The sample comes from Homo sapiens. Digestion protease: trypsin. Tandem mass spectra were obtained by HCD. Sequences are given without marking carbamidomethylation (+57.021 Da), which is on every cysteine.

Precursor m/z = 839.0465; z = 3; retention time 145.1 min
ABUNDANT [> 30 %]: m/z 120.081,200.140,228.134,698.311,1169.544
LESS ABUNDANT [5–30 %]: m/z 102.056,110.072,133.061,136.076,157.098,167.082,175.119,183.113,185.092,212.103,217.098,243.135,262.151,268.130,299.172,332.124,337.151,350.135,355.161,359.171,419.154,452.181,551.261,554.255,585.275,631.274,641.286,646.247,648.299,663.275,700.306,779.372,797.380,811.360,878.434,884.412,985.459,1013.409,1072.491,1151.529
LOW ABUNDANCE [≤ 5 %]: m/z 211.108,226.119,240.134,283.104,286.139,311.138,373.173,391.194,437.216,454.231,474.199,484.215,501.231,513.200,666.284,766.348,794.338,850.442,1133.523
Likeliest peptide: NLASDFYSDFSVPSTSVGSYESR - confident
Mods: none; Calculated mass: 2514.1187 Da; Error: -0.4 ppm; Bond coverage: 16 of 22; Order taken from the database: N1-L2, S4-D5, S8-V12
Ion assignments:
immonium E	102.06
immonium F	120.08
immonium Y	136.08
int VG	157.10
int PS-H2O	167.08
y1	175.12
int PS	185.09
a2	200.14
b2-NH3	211.11
b2	228.13
y2	262.15
int PST-H2O	268.13
int PST	286.14
b3	299.17
int FY	311.14
int SDF-H2O	332.12
int SDF	350.14
int PSTS	373.17
y3	391.19
b5	501.23
int SDFY	513.20
y4	554.26
y11²⁺	585.28
b6-NH3	631.27
y5	641.29
b6	648.30
y6	698.31
y7-H2O	779.37
b7-NH3	794.34
y7	797.38
b7	811.36
y8	884.41
y9	985.46
y10	1072.49
y11-H2O	1151.53
y11	1169.54